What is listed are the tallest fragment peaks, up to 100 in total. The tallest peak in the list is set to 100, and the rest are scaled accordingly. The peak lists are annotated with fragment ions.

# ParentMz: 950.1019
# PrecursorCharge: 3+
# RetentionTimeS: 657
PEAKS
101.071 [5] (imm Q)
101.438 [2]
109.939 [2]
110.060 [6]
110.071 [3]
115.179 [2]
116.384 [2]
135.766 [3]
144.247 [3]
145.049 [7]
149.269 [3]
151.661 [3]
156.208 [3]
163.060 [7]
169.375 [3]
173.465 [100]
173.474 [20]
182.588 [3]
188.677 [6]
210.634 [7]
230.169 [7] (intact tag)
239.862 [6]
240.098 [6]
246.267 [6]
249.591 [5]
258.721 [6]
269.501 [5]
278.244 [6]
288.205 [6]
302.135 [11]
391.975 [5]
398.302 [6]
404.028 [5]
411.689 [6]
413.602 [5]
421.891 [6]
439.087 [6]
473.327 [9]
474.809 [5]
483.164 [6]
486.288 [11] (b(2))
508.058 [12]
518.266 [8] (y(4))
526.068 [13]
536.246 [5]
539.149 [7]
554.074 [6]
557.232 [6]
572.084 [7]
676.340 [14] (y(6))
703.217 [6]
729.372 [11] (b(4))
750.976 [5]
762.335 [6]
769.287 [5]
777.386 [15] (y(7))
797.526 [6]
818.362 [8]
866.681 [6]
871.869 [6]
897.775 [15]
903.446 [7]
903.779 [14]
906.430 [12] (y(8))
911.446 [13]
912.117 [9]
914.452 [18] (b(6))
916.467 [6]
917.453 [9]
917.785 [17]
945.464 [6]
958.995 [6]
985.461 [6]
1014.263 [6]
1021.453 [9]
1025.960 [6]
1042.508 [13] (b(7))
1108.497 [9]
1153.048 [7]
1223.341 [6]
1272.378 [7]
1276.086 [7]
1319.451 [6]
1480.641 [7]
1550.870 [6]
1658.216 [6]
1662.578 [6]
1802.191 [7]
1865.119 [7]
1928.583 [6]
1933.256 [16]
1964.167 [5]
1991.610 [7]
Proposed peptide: (tmt)-QQQDGQQQAQEDGASNETSASQQR
Match confidence: fairly high, 90%
Runners-up: none
Mods: a TMT 6/10/11-plex tag on the N-terminus
Monoisotopic mass: 2847.2818 Da
Mass error: +0.7 ppm
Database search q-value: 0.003
From protein: mRNA stability protein (CTHT_0046210, G0S9K5)
Position in protein: 145-168
Protein's organism: Chaetomium thermophilum
Order not fixed by the main ion series: Q1-Q2, Q3-D4, G5-Q6, Q8-N16, S19-A20, S21-R24

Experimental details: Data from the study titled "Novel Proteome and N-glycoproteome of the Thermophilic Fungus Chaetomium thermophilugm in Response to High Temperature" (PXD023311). Sample from Thermochaetoides thermophila. Sample conditions: strain: CGMCC 3.17990; material: mycelium; medium: CCM medium; time: 3 days growth; temperature: 30, 50 and 55 °C mixed in one TMT set; fraction: 4. Peptides were generated by digestion with trypsin. MS/MS on Q Exactive Plus, fragmentation by HCD.